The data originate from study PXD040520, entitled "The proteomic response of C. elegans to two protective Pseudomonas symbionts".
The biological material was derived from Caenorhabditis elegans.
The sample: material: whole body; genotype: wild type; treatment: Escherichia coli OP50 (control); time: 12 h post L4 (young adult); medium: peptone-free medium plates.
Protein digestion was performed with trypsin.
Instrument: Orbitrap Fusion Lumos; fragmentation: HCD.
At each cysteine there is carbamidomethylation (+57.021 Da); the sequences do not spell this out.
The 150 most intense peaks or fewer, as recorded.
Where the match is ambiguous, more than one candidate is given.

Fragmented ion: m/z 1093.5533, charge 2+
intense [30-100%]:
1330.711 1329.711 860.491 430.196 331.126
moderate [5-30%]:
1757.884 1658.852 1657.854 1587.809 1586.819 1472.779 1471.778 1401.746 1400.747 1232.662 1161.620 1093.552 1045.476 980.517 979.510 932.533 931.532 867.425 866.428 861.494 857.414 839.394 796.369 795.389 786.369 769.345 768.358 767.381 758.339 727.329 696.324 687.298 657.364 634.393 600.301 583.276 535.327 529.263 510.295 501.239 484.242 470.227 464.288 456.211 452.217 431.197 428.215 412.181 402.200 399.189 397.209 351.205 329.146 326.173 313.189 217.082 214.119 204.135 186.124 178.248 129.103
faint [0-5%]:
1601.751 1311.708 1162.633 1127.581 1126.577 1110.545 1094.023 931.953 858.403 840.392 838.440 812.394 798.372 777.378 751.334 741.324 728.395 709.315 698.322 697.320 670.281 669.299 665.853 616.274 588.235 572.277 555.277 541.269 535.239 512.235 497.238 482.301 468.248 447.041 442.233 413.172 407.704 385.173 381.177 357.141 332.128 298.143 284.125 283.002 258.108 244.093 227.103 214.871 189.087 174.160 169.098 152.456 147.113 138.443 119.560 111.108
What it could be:
- SENVVADAAPATEAPEVALFGK, probability 0.99
Mods: none | Precursor mass error: +0.8 ppm | Cleavages seen: 18 of 21 | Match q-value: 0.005 | Organism: Caenorhabditis elegans | Residues whose order the peaks leave open: S1-E2, T12-E13, P15-E16
Explained peaks: 129.103 [y1-H2O] | 147.113 [y1] | 169.098 [int(AP)] | 186.124 [y2-H2O] | 189.087 [a2] | 204.135 [y2] | 214.119 [int(NV)] | 217.082 [b2] | 227.103 [int(PE)] | 244.093 [int(EN)] | 258.108 [int(ADA)] | 298.143 [int(EAP)] | 313.189 [int(NVV)] | 326.173 [int(PEV)] | 329.146 [int(ADAA)] | 331.126 [b3] | 332.128 [b3 iso1] | 351.205 [y3] | 397.209 [int(APEV)] | 399.189 [int(PATE)] | 402.200 [a4] | 412.181 [b4-H2O] | 413.172 [b4-NH3] | 430.196 [b4] | 431.197 [b4 iso1] | 442.233 [int(ENVV)] | 464.288 [y4] | 470.227 [int(PATEA)] | 510.295 [int(PEVAL)] | 512.235 [b5-NH3] | 529.263 [b5] | 535.327 [y5] | 583.276 [b6-NH3] | 600.301 [b6] | 634.393 [y6] | 657.364 [int(PEVALF)] | 768.358 [b8-H2O] | 769.345 [b8-NH3] | 786.369 [b8] | 839.394 [b9-H2O] | 840.392 [b9-H2O iso1] | 860.491 [y8] | 861.494 [y8 iso1] | 931.532 [y9] | 932.533 [y9 iso1] | 1093.552 [precursor²⁺] | 1161.620 [y11] | 1232.662 [y12] | 1311.708 [y13-H2O] | 1329.711 [y13] | 1330.711 [y13 iso1] | 1400.747 [y14] | 1401.746 [y14 iso1] | 1471.778 [y15] | 1472.779 [y15 iso1] | 1586.819 [y16] | 1587.809 [y16 iso1] | 1657.854 [y17] | 1658.852 [y17 iso1]